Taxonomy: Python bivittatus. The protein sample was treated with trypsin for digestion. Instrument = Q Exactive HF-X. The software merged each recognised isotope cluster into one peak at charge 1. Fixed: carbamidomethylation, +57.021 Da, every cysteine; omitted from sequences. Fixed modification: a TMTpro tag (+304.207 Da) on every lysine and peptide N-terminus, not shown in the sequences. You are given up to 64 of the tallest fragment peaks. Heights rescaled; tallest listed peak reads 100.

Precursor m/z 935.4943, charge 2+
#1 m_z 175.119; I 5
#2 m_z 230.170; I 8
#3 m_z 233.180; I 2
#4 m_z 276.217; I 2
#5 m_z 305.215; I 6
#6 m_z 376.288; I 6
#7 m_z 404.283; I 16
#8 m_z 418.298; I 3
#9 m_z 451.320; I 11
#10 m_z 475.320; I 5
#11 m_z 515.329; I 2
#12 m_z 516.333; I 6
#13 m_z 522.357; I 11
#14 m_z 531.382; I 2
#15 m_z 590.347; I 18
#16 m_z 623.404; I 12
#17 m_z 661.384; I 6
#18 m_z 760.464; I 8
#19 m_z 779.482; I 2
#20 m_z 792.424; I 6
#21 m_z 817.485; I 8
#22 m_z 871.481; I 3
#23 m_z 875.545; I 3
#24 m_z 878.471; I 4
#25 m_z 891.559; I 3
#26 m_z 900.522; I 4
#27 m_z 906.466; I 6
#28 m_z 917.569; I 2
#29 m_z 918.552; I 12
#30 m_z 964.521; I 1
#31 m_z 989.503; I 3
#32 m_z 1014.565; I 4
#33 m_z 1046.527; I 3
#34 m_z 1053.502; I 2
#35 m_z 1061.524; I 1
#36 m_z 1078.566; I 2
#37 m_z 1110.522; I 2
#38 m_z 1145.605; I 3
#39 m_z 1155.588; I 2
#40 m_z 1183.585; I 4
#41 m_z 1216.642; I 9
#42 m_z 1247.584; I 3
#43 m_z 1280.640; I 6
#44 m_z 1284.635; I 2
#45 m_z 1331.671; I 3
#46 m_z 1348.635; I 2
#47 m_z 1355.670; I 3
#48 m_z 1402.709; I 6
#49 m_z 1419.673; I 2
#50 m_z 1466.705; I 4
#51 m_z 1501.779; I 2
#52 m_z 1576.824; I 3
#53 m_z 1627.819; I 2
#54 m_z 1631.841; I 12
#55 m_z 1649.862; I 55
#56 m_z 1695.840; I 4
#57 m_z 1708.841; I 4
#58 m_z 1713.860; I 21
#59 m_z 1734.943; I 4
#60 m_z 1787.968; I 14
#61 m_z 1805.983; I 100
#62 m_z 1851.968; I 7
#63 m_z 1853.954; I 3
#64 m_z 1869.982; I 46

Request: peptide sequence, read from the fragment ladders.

Given a precursor m/z of 935.4943 and a charge of 2+, the neutral mass equals 1868.974 Da.

y ions, from the C-terminus, starting at water plus a proton (19.018):
y1 451.320: +432.302 = K(+304.21)
y2 522.357: +71.037 = A
y3 623.404: +101.047 = T
y4 760.464: +137.060 = H
y5 817.485: +57.021 = G
y6 964.521: +147.036 = M(+15.99)
y7 1078.566: +114.045 = N
y9 1280.640: +202.074 = a mass that would fit A + M, or D + S
y? 1466.705: +186.065 = a mass that would fit W, or A + D, or E + G
End of the y ladder to MH+: 403.28 = V with the terminal +304.21

b series read N-terminus first; origin at a proton (1.007):
b1 404.283: +403.276 = V with the terminal +304.21
b2 475.320: +71.037 = A
b3 590.347: +115.027 = D
b4 661.384: +71.037 = A
b5 792.424: +131.040 = M
b6 906.466: +114.042 = N
b7 1053.502: +147.036 = M(+15.99)
b8 1110.522: +57.020 = G
b9 1247.584: +137.062 = H
b10 1348.635: +101.051 = T
b11 1419.673: +71.038 = A
What is left from the last b ion to MH+ less water: 432.30 = K(+304.21)

Answer: the peptide is VADAMNM(+15.99)GHTAK, with calculated mass 1868.973 Da.

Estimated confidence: confident, 99%
Fragment ions: 305.22 -> cleaved tag, 376.29 -> a1, 404.28 -> b1, 451.32 -> y1, 475.32 -> b2, 522.36 -> y2, 590.35 -> b3, 623.40 -> y3, 661.38 -> b4, 760.46 -> y4, 792.42 -> b5, 817.49 -> y5, 878.47 -> a6, 900.52 -> y6-CH4SO, 906.47 -> b6, 964.52 -> y6, 989.50 -> b7-CH4SO, 1014.57 -> y7-CH4SO, 1046.53 -> b8-CH4SO, 1053.50 -> b7, 1078.57 -> y7, 1110.52 -> b8, 1145.61 -> y8-CH4SO, 1183.59 -> b9-CH4SO, 1216.64 -> y9-CH4SO, 1247.58 -> b9, 1280.64 -> y9, 1284.64 -> b10-CH4SO, 1331.67 -> y10-CH4SO, 1348.64 -> b10, 1355.67 -> b11-CH4SO, 1402.71 -> y11-CH4SO, 1419.67 -> b11, 1466.71 -> y11, 1869.98 -> p